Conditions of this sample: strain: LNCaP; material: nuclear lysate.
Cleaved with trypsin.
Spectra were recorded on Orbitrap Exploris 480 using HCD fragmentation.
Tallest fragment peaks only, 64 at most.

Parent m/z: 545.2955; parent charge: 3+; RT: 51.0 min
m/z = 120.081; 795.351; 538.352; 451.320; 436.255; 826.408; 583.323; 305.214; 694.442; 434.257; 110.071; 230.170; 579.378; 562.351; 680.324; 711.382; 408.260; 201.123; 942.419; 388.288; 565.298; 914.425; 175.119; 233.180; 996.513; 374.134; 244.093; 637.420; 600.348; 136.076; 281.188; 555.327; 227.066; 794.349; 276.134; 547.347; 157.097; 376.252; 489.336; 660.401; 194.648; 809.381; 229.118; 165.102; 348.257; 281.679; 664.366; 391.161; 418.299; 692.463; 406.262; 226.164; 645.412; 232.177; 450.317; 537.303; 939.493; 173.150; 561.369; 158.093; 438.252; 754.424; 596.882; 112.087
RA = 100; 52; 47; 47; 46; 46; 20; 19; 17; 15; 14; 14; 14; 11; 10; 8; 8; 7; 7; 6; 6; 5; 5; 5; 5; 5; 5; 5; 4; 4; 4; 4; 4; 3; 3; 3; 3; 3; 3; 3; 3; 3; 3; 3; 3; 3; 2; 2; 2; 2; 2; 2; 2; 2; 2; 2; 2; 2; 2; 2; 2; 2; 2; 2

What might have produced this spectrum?
#1 (+304.21)-EMDDFLQK(+304.21) (99%)

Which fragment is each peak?
y1 = 451.320; y1^2 = 226.164; y2 = 579.378; y3 = 692.463; b1 = 434.257; b2 = 565.298; b3 = 680.324; b4 = 795.351; b5 = 942.419; y2-H2O = 561.369; y2-NH3 = 562.351; y2-NH3^2 = 281.679; a1 = 406.262; a2 = 537.303; a5 = 914.425; F immonium = 120.081; whole tag = 305.214